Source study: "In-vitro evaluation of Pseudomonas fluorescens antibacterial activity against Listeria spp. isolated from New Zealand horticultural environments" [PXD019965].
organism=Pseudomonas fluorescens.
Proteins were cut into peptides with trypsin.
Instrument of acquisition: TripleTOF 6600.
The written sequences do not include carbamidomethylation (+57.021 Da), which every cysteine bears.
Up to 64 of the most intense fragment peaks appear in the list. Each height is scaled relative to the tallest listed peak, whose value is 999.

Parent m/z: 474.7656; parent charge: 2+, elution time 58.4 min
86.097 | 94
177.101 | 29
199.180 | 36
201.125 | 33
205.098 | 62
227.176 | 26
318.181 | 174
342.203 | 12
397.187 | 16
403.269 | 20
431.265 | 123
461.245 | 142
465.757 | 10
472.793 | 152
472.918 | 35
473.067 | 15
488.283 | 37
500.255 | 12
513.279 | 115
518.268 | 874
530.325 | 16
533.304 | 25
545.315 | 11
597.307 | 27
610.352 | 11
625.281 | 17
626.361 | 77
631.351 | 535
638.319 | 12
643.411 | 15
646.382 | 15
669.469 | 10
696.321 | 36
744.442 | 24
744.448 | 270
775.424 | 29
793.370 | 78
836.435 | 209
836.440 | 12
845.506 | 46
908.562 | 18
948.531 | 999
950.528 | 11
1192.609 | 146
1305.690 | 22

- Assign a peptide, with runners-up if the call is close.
  GFLIGGTAGR - 99%

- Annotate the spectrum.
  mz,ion
86.097,imm(L/I)
177.101,a2
205.098,b2
318.181,b3
403.269,a4
431.265,b4
461.245,y5
465.757,prec-H2O 2+
488.283,b5
500.255,y6-H2O
518.268,y6
545.315,b6
631.351,y7
744.442,y8
948.531,prec
Likely co-fragmented peptide: ILDIQPEGLHQR (3+, m/z 473.60): b2 227.176, b3 342.203, y7 836.435, y10 1192.609, y11 1305.690